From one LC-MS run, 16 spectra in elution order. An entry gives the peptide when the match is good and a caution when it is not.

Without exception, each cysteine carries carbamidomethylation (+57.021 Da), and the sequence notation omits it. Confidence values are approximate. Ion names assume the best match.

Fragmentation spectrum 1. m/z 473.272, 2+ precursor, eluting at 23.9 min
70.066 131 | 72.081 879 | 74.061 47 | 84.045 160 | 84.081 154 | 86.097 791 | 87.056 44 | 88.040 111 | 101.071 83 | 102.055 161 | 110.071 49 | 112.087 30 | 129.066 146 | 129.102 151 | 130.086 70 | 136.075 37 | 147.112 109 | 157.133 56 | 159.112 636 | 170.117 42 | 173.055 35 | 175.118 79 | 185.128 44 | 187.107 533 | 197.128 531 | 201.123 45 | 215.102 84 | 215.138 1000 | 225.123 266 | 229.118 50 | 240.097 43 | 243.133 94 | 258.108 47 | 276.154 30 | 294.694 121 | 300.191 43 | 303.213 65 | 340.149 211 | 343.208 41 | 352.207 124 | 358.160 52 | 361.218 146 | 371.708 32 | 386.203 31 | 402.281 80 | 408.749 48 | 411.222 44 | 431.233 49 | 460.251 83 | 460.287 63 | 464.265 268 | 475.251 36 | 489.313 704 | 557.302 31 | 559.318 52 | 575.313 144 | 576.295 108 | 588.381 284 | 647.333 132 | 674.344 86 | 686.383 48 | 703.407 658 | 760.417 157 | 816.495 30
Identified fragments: 147.112 is y1 +K | 303.213 is y2 +R | 402.281 is y3 +V | 489.313 is y4 +S | 588.381 is y5 +V | 294.694 is y5^2 | 703.407 is y6 +D | 352.207 is y6^2 | 816.495 is y7 +I | 408.749 is y7^2 | 243.133 is b2 +EI | 358.160 is b3 +D | 129.102 is y1-18 | 130.086 is y1-17 | 686.383 is y6-17 | 225.123 is b2-18 | 340.149 is b3-18 | 102.055 is a1 | 215.138 is a2 | 464.265 is precursor-18^2 | 159.112 is internal VS-28 | 187.107 is internal VS | 201.123 is internal ID-28 | 215.102 is internal DV | 229.118 is internal ID | 343.208 is internal SVR | 72.081 is imm. V | 84.045 is imm. E-18 | 84.081 is imm. K-17 | 86.097 is imm. L/I | 88.040 is imm. D | 112.087 is imm. R-17
Peptide candidates:
* EIDVSVRK (0.99)
Bonds covered: 7 of 7; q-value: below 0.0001; Taxon: Sparus aurata; Stretches of unproven order: none

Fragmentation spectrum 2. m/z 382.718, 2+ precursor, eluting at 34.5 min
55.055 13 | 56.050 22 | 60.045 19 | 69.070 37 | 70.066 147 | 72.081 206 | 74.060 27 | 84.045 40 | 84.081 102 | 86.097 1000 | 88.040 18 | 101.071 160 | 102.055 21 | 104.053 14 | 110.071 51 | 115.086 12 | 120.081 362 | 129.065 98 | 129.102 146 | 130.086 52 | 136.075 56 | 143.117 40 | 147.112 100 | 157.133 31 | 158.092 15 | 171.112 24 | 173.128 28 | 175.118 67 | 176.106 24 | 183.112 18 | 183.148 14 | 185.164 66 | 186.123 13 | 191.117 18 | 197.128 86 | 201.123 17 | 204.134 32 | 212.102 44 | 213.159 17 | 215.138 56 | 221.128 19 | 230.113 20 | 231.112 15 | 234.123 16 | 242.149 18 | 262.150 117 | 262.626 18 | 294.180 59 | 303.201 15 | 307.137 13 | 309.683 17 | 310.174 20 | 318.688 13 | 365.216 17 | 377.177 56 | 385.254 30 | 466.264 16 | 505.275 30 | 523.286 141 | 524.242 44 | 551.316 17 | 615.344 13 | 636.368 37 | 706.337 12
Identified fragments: 147.112 is y1 +K | 294.180 is y2 +F | 365.216 is y3 +A | 466.264 is y4 +T | 523.286 is y5 +G | 636.368 is y6 +I | 318.688 is y6^2 | 129.065 is b2 +GA | 242.149 is b3 +I | 129.102 is y1-18 | 130.086 is y1-17 | 505.275 is y5-18 | 309.683 is y6-18^2 | 310.174 is y6-17^2 | 101.071 is a2 | 143.117 is internal IG-28 | 171.112 is internal IG | 212.102 is internal GTA-18 | 230.113 is internal GTA | 74.060 is imm. T | 84.081 is imm. K-17 | 86.097 is imm. L/I | 120.081 is imm. F
Peptide candidates:
* GAIGTAFK (0.99)
Bonds covered: 6 of 7; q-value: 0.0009; Taxon: Sparus aurata; Stretches of unproven order: G1-A2

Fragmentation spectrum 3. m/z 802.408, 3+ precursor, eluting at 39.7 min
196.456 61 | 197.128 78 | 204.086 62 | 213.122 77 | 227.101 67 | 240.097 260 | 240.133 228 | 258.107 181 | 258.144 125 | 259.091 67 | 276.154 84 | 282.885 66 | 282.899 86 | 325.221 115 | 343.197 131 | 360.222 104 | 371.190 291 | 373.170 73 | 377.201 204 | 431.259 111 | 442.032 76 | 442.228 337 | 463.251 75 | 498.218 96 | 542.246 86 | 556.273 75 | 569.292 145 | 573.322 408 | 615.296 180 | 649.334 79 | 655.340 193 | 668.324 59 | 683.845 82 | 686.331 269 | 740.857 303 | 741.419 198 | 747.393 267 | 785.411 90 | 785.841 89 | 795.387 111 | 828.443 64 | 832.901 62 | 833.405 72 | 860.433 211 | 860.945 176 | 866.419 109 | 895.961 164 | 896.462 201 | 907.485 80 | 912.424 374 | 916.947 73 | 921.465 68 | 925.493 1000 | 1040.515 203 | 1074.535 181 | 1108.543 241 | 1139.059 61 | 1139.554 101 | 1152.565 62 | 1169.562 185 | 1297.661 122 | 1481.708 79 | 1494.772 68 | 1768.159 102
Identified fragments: 276.154 is y2 +EK | 377.201 is y3 +T | 573.322 is y5 +PV | 741.419 is y7 +PA | 828.443 is y8 +S | 925.493 is y9 +P | 463.251 is y9^2 | 1040.515 is y10 +D | 1169.562 is y11 +E | 1297.661 is y12 +K | 649.334 is y12^2 | 747.393 is y14^2 +PV | 860.433 is y16^2 +PE | 895.961 is y17^2 +A | 1074.535 is y20^2 +EEV | 1139.059 is y21^2 +E | 258.144 is b2 +KE | 615.296 is b5 +EEV | 686.331 is b6 +A | 912.424 is b8 +PE | 1108.543 is b10 +PV | 740.857 is b13^2 +KED | 832.901 is b15^2 +PS | 916.947 is b17^2 +PA | 907.485 is y9-18 | 240.133 is b2-18 | 498.218 is b4-18 | 668.324 is b6-18 | 197.128 is internal PV | 227.101 is internal PE | 259.091 is internal EE | 325.221 is internal PVK | 373.170 is internal KED | 569.292 is internal PVKED | 833.405 is b15^2 isotope | 896.462 is y17^2 isotope | 1139.554 is y21^2 isotope
Peptide candidates:
* KEEEVAPEPVKEDPSPAPVTEK (0.99)
Bonds covered: 14 of 21; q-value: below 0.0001; Taxon: Sparus aurata; Stretches of unproven order: E3-V5, P7-E8, P9-V10, P16-A17, P18-V19, E21-K22

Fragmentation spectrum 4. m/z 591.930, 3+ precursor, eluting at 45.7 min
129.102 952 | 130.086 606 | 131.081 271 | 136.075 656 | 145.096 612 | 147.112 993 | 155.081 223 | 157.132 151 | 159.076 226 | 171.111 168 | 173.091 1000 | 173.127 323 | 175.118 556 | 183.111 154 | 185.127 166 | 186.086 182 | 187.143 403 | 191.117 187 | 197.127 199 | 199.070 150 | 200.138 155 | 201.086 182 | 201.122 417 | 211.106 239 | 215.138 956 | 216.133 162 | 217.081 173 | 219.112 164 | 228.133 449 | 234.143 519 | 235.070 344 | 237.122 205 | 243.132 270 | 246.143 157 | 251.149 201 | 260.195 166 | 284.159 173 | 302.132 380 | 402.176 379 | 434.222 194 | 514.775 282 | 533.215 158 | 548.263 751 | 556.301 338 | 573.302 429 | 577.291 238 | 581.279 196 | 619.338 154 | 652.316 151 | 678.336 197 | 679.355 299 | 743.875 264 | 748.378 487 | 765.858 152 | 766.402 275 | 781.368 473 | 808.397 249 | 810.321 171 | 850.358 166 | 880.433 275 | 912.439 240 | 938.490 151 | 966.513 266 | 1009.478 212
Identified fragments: 147.112 is y1 +K | 234.143 is y2 +S | 434.222 is y4 +AE | 548.263 is y5 +N | 748.378 is y7 +SI | 402.176 is b3 +TYH | 533.215 is b4 +M | 810.321 is b6 +YN | 129.102 is y1-18 | 130.086 is y1-17 | 216.133 is y2-18 | 173.091 is y3-18^2 | 237.122 is a2 | 136.075 is imm. Y
Peptide candidates:
* TYHMYNTDSINAESK (0.99)
Bonds covered: 8 of 14; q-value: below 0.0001; Taxon: Sparus aurata; Stretches of unproven order: T1-H3, Y5-N6, T7-D8, S9-I10, A12-E13

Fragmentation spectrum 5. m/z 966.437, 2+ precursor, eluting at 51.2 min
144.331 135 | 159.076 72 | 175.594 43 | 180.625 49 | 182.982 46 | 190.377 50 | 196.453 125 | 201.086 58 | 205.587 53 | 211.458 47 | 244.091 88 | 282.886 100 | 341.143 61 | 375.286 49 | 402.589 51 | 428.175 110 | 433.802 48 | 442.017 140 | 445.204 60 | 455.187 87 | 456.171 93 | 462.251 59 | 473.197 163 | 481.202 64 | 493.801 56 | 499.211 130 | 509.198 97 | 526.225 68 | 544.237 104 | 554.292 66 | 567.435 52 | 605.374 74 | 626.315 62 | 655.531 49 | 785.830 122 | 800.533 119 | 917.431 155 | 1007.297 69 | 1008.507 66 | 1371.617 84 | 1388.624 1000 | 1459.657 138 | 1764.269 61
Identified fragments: 626.315 is y5 | 917.431 is y8 +GSF | 1388.624 is y13 | 1459.657 is y14 +A | 159.076 is b2 +SA | 473.197 is b5 +ENA | 544.237 is b6 +A | 455.187 is b5-18 | 456.171 is b5-17 | 526.225 is b6-18 | 445.204 is a5 | 201.086 is internal AE | 244.091 is internal EN
Peptide candidates:
* SAENAAPTSADGSFTNTYK (0.90)
Bonds covered: 5 of 18; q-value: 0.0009; Taxon: Sparus aurata; Stretches of unproven order: S1-A2, E3-A5, P7-D11, G12-F14, T15-K19

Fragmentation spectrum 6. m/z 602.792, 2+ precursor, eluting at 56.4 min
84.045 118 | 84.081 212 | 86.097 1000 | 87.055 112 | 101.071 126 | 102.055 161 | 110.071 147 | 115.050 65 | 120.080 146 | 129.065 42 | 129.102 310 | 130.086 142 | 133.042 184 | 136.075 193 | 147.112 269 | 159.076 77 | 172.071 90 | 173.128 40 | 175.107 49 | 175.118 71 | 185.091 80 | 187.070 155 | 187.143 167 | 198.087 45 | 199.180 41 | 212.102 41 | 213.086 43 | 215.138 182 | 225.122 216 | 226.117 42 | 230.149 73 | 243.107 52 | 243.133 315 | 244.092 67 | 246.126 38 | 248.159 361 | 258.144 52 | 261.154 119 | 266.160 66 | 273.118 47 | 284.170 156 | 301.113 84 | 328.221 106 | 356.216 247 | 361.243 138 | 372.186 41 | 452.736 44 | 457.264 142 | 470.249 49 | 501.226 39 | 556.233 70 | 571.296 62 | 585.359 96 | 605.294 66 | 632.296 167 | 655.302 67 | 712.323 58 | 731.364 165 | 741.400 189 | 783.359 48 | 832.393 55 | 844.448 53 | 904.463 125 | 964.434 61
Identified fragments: 147.112 is y1 +K | 284.170 is y2 +H | 470.249 is y3 +W | 571.296 is y4 +T | 741.400 is y6 +GL | 904.463 is y7 +Y | 452.736 is y7^2 | 115.050 is b2 +GG | 172.071 is b3 +G | 301.113 is b4 +E | 129.102 is y1-18 | 130.086 is y1-17 | 266.160 is y2-18 | 87.055 is a2 | 273.118 is a4 | 244.092 is internal GGE | 84.045 is imm. E-18 | 84.081 is imm. K-17 | 86.097 is imm. L/I | 102.055 is imm. E | 110.071 is imm. H | 136.075 is imm. Y
Peptide candidates:
* GGGEYGLTWHK (0.99)
Bonds covered: 8 of 10; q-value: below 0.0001; Taxon: Sparus aurata; Stretches of unproven order: G6-L7

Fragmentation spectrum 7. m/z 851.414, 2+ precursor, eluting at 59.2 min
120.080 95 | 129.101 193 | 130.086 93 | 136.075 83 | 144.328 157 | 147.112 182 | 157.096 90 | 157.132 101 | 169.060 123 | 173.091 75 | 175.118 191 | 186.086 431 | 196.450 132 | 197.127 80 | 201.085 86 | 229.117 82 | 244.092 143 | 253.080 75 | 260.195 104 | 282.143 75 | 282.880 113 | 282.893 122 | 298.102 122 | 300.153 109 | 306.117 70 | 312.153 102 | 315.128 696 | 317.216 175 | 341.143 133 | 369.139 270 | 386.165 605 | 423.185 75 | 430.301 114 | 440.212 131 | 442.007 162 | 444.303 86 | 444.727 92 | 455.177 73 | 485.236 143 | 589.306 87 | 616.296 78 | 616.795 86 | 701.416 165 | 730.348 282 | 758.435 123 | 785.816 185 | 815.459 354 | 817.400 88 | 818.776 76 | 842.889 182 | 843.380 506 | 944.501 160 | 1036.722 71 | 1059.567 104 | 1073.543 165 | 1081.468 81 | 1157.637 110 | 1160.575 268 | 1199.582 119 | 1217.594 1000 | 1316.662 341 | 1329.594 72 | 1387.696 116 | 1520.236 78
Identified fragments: 147.112 is y1 +K | 260.195 is y2 +L | 317.216 is y3 +G | 430.301 is y4 +L | 701.416 is y7 +PSS | 758.435 is y8 +G | 815.459 is y9 +G | 944.501 is y10 +E | 1073.543 is y11 +E | 1160.575 is y12 +S | 1217.594 is y13 +G | 1316.662 is y14 +V | 1387.696 is y15 +A | 186.086 is b2 +AN | 315.128 is b3 +E | 386.165 is b4 +A | 485.236 is b5 +V | 129.101 is y1-18 | 130.086 is y1-17 | 1199.582 is y13-18 | 169.060 is b2-17 | 298.102 is b3-17 | 369.139 is b4-17 | 157.096 is internal VG | 173.091 is internal EA-28 | 201.085 is internal EA | 244.092 is internal NE | 282.143 is internal EAV-18 | 300.153 is internal EAV | 341.143 is internal EGGP
Peptide candidates:
* ANEAVGSEEGGPSSLGLK (0.90)
Bonds covered: 14 of 17; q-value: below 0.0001; Taxon: Sparus aurata; Stretches of unproven order: A1-N2, P12-S14

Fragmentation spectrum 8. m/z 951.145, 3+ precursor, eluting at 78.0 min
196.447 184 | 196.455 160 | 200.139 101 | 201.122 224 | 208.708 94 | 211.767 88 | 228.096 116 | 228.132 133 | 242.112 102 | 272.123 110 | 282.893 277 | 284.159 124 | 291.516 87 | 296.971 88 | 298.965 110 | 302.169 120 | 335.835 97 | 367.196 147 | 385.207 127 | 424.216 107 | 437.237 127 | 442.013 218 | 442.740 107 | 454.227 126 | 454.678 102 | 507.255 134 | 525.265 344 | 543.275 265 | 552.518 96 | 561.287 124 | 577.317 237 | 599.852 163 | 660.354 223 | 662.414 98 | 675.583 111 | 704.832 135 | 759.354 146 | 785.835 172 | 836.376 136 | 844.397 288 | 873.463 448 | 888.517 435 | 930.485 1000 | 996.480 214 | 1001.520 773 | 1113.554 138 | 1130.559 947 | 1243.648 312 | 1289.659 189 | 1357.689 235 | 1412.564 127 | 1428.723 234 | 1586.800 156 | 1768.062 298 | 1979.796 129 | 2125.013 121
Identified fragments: 577.317 is y5 | 873.463 is y8 +PAQ | 437.237 is y8^2 | 930.485 is y9 +G | 1001.520 is y10 +A | 1130.559 is y11 +E | 1243.648 is y12 +I | 1357.689 is y13 +N | 1428.723 is y14 +A | 1586.800 is y16 +SA | 201.122 is b2 +SL | 302.169 is b3 +T | 561.287 is b6 +TSA | 660.354 is b7 +V | 284.159 is b3-18 | 385.207 is b4-18 | 543.275 is b6-18 | 200.139 is internal NI-28 | 228.132 is internal NI
Peptide candidates:
* SLTTSAVTTTSGSASAANIEAGPAQTTEVK (0.90)
Bonds covered: 13 of 29; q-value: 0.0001; Taxon: Sparus aurata; Stretches of unproven order: S1-L2, T4-A6, T8-A14, S15-A16, P23-Q25, T26-K30

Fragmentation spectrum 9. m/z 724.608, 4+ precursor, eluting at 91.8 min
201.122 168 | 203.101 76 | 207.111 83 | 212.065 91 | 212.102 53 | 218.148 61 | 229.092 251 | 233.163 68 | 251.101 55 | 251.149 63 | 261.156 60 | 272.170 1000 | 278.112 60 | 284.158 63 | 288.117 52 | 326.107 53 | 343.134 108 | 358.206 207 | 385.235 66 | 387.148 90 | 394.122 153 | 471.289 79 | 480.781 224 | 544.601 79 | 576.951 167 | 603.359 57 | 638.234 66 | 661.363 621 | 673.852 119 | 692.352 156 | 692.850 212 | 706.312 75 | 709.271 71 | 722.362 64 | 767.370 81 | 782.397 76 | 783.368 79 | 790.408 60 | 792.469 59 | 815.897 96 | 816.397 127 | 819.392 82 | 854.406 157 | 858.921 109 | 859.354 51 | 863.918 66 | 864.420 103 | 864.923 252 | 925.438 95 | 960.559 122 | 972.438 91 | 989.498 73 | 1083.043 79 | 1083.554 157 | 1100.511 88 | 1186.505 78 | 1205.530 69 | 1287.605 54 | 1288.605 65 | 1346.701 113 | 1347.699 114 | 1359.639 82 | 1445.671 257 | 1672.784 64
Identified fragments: 261.156 is y2 +NK | 358.206 is y3 +P | 471.289 is y4 +L | 792.469 is y7 +AHL | 960.559 is y9 +PA | 480.781 is y9^2 | 1346.701 is y13 | 673.852 is y13^2 | 1083.043 is y21^2 | 722.362 is y21^3 | 201.122 is b2 +VT | 1288.605 is y25-18^2 | 284.158 is b3-18 | 1083.554 is y21^2 isotope | 1347.699 is y13 isotope
Peptide candidates:
* VTTGEENPDDAAHVLPSSDPAAHLLPNK (0.90)
Bonds covered: 8 of 27; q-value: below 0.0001; Taxon: Sparus aurata; Stretches of unproven order: V1-T2, T3-N7, P8-L15, P16-D19, P20-A21, A22-L24, N27-K28

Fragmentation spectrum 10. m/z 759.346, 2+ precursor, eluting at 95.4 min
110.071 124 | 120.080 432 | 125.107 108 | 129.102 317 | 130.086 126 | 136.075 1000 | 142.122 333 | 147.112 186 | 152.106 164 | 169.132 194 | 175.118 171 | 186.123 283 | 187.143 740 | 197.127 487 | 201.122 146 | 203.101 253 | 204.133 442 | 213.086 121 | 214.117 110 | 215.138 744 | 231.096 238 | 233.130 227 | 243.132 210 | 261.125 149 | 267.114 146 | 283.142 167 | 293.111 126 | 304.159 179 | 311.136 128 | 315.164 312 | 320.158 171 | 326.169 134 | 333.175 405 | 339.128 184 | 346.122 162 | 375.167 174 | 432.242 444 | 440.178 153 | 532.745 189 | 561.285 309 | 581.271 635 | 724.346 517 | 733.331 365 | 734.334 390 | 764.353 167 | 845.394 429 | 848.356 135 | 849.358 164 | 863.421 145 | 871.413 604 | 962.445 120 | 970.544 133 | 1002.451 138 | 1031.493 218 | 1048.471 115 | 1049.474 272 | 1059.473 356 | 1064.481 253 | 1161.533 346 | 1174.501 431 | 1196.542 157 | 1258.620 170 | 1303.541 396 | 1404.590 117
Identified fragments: 147.112 is y1 +K | 204.133 is y2 +G | 333.175 is y3 +E | 432.242 is y4 +V | 561.285 is y5 +E | 724.346 is y6 +Y | 871.413 is y7 +F | 1002.451 is y8 +M | 1059.473 is y9 +G | 1174.501 is y10 +D | 1303.541 is y11 +E | 1404.590 is y12 +T | 215.138 is b2 +LT | 129.102 is y1-18 | 130.086 is y1-17 | 186.123 is y2-18 | 315.164 is y3-18 | 197.127 is b2-18 | 326.169 is b3-18 | 187.143 is a2 | 203.101 is internal TE-28 | 213.086 is internal TE-18 | 231.096 is internal TE | 283.142 is internal FY-28 | 293.111 is internal YE | 311.136 is internal FY | 346.122 is internal TED | 440.178 is internal FYE | 120.080 is imm. F | 136.075 is imm. Y
Peptide candidates:
* LTEDGMFYEVEGK (0.99)
Bonds covered: 12 of 12; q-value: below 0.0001; Taxon: Sparus aurata; Stretches of unproven order: none

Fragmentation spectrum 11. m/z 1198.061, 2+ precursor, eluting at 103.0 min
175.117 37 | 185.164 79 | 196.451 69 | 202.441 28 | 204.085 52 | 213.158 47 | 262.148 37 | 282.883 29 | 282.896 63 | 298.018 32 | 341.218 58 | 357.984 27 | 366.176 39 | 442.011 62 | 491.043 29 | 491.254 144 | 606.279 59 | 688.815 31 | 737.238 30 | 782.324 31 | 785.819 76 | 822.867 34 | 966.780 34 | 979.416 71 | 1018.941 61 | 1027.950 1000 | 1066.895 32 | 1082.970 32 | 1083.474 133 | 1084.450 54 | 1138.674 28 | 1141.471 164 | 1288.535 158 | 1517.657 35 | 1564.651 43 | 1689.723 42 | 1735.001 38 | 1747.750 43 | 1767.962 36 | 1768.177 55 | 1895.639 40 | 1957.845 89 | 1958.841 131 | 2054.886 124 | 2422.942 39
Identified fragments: 175.117 is y1 +R | 262.148 is y2 +S | 491.254 is y5 +SAA | 606.279 is y6 +D | 1084.450 is y10 | 1141.471 is y11 +G | 1288.535 is y12 +F | 1689.723 is y16 | 1957.845 is y20 | 979.416 is y20^2 | 2054.886 is y21 +P | 1027.950 is y21^2 | 213.158 is b2 +VL | 341.218 is b3 +Q | 1018.941 is y21-18^2 | 1082.970 is y22-18^2 | 1083.474 is y22-17^2 | 185.164 is a2 | 366.176 is internal PPGGG | 1958.841 is y20 isotope
Peptide candidates:
* VLQPPGGGSSNLFGGYEEDSAASR (0.90)
Bonds covered: 11 of 23; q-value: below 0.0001; Taxon: Sparus aurata; Stretches of unproven order: V1-L2, P5-G8, S9-L12, G15-E18, S20-A22

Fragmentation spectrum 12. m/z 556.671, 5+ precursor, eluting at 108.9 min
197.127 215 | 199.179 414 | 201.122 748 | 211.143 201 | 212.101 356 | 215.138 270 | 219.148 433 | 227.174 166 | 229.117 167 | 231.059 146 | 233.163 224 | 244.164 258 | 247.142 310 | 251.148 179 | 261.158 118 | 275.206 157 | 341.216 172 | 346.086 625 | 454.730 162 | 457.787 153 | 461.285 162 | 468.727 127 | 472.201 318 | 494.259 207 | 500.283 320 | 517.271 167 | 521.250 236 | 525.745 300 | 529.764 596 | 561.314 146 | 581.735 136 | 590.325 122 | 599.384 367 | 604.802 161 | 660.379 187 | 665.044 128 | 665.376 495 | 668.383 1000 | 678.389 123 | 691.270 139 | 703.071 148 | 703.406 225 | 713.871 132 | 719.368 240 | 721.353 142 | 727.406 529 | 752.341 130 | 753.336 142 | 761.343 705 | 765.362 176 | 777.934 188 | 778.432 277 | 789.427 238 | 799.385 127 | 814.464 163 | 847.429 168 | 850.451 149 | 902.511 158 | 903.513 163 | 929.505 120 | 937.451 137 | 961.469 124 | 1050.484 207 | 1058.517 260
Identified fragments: 275.206 is y2 +KK | 461.285 is y3 +W | 590.325 is y4 +E | 719.368 is y5 +E | 847.429 is y6 +Q | 961.469 is y7 +N | 1058.517 is y8 +P | 529.764 is y8^2 | 765.362 is y13^2 | 201.122 is b2 +SI | 521.250 is y8-17^2
Peptide candidates:
* SIFVLHACAHNPTGTDPNQEEWKK (0.90)
Bonds covered: 9 of 23; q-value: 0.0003; Taxon: Sparus aurata; Stretches of unproven order: S1-I2, F3-N11, P12-D16

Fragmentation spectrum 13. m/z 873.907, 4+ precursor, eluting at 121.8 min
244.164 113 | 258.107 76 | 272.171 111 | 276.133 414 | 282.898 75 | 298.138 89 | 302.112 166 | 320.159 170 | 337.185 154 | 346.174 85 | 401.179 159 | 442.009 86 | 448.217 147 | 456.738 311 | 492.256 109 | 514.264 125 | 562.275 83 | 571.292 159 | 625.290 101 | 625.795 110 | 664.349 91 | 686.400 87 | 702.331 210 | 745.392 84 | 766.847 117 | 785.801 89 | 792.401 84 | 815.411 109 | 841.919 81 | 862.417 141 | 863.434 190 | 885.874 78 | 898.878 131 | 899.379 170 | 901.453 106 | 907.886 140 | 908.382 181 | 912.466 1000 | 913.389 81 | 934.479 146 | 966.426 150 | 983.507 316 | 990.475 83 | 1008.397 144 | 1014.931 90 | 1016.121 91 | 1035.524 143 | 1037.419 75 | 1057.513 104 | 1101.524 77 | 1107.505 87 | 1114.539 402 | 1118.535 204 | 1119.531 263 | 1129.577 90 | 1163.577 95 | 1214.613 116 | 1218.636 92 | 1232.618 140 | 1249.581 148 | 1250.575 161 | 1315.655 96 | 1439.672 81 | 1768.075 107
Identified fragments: 571.292 is y5 | 702.331 is y6 +M | 815.411 is y7 +L | 912.466 is y8 +P | 456.738 is y8^2 | 983.507 is y9 +A | 492.256 is y9^2 | 1114.539 is y10 +M | 1107.505 is y29^3 | 320.159 is b3 +TAF | 448.217 is b4 +Q
Peptide candidates:
* TAFQPEETSTQEFHVDETTTVMAPLMTHTGR (0.90)
Bonds covered: 9 of 30; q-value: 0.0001; Taxon: Sparus aurata; Stretches of unproven order: T1-A2, P5-V21, T27-R31
Likely co-fragmented peptide: WDVLIQQATQCLNR, charge 2, m/z 872.94; its peaks: 302.112 is b2 | 401.179 is b3 | 514.264 is b4 | 562.275 is y4 | 862.417 is y7 | 990.475 is y8 | 1118.535 is y9

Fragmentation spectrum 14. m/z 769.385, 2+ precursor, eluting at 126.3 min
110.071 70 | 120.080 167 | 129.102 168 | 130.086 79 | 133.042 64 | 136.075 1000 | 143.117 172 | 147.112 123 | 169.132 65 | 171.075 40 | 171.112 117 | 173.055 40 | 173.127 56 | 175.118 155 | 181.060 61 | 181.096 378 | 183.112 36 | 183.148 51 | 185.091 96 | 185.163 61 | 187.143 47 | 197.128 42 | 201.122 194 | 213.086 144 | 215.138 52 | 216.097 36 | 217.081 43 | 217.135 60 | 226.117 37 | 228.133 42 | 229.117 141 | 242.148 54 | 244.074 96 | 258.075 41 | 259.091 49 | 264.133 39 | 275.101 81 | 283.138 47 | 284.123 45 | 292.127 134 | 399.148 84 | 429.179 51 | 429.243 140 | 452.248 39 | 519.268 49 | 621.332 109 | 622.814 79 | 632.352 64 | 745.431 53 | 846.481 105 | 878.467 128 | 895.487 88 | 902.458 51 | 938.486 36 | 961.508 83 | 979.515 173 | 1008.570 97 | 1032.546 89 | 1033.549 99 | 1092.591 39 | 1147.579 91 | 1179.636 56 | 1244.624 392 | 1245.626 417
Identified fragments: 147.112 is y1 +K | 452.248 is y4 +SFA | 895.487 is y8 | 1008.570 is y9 +I | 173.055 is b2 +GD | 129.102 is y1-18 | 130.086 is y1-17 | 201.122 is y2-17 | 120.080 is imm. F
Peptide candidates:
* GDEEVITTLQSFAK (0.65)

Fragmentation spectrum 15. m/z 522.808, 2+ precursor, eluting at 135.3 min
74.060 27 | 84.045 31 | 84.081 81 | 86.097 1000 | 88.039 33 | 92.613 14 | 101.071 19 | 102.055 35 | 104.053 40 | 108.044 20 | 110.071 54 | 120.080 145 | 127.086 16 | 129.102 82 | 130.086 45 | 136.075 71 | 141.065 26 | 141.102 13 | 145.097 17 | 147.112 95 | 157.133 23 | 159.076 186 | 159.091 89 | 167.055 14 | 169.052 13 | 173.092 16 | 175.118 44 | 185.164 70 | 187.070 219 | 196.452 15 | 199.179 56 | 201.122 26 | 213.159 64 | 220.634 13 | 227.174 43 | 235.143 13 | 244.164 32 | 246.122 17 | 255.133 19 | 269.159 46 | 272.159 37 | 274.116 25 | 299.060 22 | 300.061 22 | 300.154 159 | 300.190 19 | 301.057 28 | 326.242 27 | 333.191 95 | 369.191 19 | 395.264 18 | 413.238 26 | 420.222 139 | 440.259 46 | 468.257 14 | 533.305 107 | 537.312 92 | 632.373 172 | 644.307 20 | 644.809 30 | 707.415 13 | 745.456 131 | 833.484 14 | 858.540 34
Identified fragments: 147.112 is y1 +K | 333.191 is y2 +W | 420.222 is y3 +S | 533.305 is y4 +L | 632.373 is y5 +V | 745.456 is y6 +L | 858.540 is y7 +L | 187.070 is b2 +DA | 300.154 is b3 +L | 413.238 is b4 +L | 129.102 is y1-18 | 130.086 is y1-17 | 88.039 is a1 | 159.076 is a2 | 272.159 is a3 | 185.164 is internal LV-28 | 199.179 is internal LL-28 | 201.122 is internal LS | 213.159 is internal LV | 227.174 is internal LL | 246.122 is internal SW-28 | 274.116 is internal SW | 300.190 is internal VLS | 326.242 is internal LLV | 84.081 is imm. K-17 | 86.097 is imm. L/I | 159.091 is imm. W
Peptide candidates:
* DALLVLSWK (0.99)
Bonds covered: 7 of 8; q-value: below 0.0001; Taxon: Sparus aurata; Stretches of unproven order: D1-A2

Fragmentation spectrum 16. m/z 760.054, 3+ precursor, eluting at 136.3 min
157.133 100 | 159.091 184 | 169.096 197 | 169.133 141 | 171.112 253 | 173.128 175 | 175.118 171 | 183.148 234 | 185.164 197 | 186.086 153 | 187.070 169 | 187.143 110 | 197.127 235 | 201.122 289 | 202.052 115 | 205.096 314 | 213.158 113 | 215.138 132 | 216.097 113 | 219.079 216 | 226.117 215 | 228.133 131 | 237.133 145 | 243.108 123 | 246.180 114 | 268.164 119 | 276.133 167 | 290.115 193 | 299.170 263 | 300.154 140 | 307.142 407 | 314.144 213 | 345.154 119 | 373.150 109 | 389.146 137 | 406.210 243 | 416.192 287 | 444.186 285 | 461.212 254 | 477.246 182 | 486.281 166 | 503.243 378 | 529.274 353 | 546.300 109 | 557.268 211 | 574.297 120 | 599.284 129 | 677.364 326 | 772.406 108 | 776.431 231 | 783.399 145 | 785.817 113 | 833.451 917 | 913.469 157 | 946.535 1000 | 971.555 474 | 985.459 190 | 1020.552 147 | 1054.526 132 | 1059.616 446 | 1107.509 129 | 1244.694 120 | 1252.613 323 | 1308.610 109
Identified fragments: 187.143 is y3^2 +LLK | 971.555 is y8 | 486.281 is y8^2 | 1054.526 is y17^2 | 171.112 is b2 +AV | 299.170 is b3 +Q | 913.469 is b8
Peptide candidates:
* AVQLDRETFSCPICLDLLK (0.90)
Bonds covered: 5 of 18; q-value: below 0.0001; Stretches of unproven order: A1-V2, L4-T8, F9-C11, P12-D16, L17-K19
Likely co-fragmented peptide: FGANAILGVSLAVCK, charge 2, m/z 760.42; its peaks: 205.096 is b2 | 276.133 is b3 | 307.142 is y2 | 406.210 is y3 | 461.212 is b5 | 477.246 is y4 | 574.297 is b6 | 677.364 is y6 | 776.431 is y7 | 833.451 is y8 | 946.535 is y9 | 1059.616 is y10 | 1244.694 is y12

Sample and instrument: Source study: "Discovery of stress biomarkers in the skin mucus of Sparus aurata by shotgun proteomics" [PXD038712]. The analysed material came from Sparus aurata. Sample details: material: skin mucus; treatment: hypoxia. The sample was digested using trypsin. Instrument = Q Exactive.